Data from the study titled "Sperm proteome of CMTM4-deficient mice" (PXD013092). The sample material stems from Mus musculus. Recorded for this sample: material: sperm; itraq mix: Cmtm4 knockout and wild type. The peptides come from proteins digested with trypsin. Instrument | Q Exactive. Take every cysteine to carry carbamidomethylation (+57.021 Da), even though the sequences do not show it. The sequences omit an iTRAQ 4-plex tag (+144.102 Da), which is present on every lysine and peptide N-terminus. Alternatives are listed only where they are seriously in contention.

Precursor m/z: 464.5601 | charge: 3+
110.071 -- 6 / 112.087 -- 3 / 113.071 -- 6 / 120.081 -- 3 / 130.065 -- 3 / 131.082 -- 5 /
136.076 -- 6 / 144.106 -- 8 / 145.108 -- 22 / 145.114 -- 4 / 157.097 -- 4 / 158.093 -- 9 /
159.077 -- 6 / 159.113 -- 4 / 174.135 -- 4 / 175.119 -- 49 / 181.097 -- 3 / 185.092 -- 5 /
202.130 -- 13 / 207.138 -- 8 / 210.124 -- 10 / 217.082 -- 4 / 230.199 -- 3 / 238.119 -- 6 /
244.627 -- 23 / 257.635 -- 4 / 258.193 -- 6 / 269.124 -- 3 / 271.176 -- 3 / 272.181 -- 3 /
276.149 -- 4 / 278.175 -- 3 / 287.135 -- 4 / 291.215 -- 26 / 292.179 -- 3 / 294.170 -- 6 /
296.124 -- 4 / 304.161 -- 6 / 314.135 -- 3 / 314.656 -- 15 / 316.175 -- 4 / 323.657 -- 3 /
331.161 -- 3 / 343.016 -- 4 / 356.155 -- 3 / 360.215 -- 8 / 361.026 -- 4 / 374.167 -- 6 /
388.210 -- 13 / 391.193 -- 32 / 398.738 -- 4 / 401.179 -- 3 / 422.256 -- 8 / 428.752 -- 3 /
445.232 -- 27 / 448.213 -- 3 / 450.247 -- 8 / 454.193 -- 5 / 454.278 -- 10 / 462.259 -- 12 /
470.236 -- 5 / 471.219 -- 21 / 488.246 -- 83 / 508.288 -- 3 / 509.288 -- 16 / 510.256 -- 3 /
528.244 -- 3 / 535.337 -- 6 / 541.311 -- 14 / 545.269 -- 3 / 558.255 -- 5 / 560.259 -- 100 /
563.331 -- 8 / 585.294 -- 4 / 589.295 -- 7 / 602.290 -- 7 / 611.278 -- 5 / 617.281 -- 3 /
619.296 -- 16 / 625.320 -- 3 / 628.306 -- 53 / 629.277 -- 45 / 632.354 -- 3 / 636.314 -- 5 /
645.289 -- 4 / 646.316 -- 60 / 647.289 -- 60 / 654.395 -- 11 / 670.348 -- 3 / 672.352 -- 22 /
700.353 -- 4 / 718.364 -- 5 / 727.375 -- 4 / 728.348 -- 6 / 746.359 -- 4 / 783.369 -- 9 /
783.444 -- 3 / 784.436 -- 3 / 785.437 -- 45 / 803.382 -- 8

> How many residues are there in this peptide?
Its length is 12 residues.

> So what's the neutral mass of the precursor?
By the relation M = (m/z − 1.00728) × 3, M is 1390.658 Da.

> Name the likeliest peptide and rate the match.
GWGDSVGTPSER [very high]

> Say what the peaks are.
y1+ 175.119, y2+ 304.161, y3+ 391.193, y4+ 488.246, y4++ 244.627, y5+ 589.295, y6+ 646.316, b1+ 202.130, b2+ 388.210, b3+ 445.232, b4+ 560.259, b5+ 647.289, b6+ 746.359, b7+ 803.382, y1-NH3+ 158.093, y2-NH3+ 287.135, y3-NH3+ 374.167, y4-H2O+ 470.236, y4-NH3+ 471.219, y6-H2O+ 628.306, y6-H2O++ 314.656, y7-H2O+ 727.375, b5-H2O+ 629.277, b6-H2O+ 728.348, a1+ 174.135, a2+ 360.215, a5+ 619.296, a6+ 718.364, int. GT-CO 131.082, int. VG 157.097, int. GT 159.077, int. PS 185.092, int. SE 217.082, int. PSE-H2O 296.124, int. PSE 314.135, Imm-R-NH3 112.087, whole tag 145.108

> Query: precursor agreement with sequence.
That is an error of -1.0 ppm, since the calculated m/z is 464.5606.